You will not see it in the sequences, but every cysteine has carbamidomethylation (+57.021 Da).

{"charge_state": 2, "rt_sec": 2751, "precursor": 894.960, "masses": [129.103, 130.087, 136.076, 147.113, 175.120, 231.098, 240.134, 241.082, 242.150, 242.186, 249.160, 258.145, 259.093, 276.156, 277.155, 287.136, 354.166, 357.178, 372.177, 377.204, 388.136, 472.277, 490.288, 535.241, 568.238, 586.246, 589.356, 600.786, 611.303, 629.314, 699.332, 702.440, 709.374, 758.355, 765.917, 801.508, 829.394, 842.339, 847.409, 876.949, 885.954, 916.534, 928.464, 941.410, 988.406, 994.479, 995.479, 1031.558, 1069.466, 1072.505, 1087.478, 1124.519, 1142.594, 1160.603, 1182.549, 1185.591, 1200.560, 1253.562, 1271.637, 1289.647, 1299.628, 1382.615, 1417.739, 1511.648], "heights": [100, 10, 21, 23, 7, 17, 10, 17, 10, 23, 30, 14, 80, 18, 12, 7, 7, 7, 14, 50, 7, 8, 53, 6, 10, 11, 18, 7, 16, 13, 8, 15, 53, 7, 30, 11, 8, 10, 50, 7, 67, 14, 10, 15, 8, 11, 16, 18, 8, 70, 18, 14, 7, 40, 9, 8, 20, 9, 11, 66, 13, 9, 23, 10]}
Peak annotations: 129.103 [y(1)-H2O], 130.087 [y(1)-NH3], 147.113 [y(1)], 231.098 [a(2)], 241.082 [b(2)-H2O], 242.186 [internal IK], 258.145 [y(2)-H2O], 259.093 [b(2)], 276.156 [y(2)], 354.166 [b(3)-H2O], 372.177 [b(3)], 377.204 [y(3)], 472.277 [y(4)-H2O], 490.288 [y(4)], 535.241 [b(9)-H2O++], 589.356 [y(5)], 600.786 [b(10)++], 611.303 [b(5)-H2O], 629.314 [b(5)], 702.440 [y(6)], 709.374 [y(12)++], 758.355 [b(6)], 765.917 [y(13)++], 801.508 [y(7)], 885.954 [p-H2O++], 916.534 [y(8)], 988.406 [b(8)], 1031.558 [y(9)], 1069.466 [b(9)-H2O], 1087.478 [b(9)], 1142.594 [y(10)-H2O], 1160.603 [y(10)], 1182.549 [b(10)-H2O], 1200.560 [b(10)], 1271.637 [y(11)-H2O], 1289.647 [y(11)], 1299.628 [b(11)], 1417.739 [y(12)]
Top candidate: EEIKEEDDVLVLTEK [firm, 99%]
Modifications: none
Calculated monoisotopic mass: 1787.9040 Da
Bond coverage: 13 of 14
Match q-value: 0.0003
Neutral mass: 1787.905 Da
Order not shown by the fragments: none

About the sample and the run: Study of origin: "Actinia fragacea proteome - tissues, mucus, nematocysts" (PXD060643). Source species: Actinia fragacea. Conditions of this sample: extract: SDT buffer protein extract, trypsin digest. The proteins were cleaved with trypsin. The instrument was Q Exactive HF, and the fragmentation method was HCD.